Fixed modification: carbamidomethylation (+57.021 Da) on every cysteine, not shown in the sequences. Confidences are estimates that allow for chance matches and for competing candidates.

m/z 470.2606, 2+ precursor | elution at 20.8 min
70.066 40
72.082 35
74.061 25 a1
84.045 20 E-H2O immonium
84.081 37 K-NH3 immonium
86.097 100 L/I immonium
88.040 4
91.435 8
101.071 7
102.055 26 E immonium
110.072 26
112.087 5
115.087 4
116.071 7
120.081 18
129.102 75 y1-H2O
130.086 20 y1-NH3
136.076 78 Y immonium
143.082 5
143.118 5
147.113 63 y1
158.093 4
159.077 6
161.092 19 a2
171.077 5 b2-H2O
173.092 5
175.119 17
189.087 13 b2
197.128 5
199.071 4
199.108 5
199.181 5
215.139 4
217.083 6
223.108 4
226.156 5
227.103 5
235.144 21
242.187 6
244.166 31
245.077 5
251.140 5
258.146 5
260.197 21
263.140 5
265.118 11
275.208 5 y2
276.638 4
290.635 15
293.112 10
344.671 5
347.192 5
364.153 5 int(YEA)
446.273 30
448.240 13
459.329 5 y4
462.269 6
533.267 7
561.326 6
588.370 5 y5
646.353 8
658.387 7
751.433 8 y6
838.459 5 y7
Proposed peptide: TSYEALKK (prob. 99%)
Modifications: none | Calculated mass: 938.5073 Da | Bond coverage: 6 of 7 | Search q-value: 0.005 | Observed mass: 938.507 Da | Peptide ends: one end was not made by the enzyme

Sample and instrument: Sample species: Mus musculus. Experimental condition: strain: B16F10; material: cells; genotype: stable expression of TurboID-MFN2; extract: streptavidin pull-down of biotinylated proteins. The digestion used trypsin. Instrument: Q Exactive (fragmentation by HCD).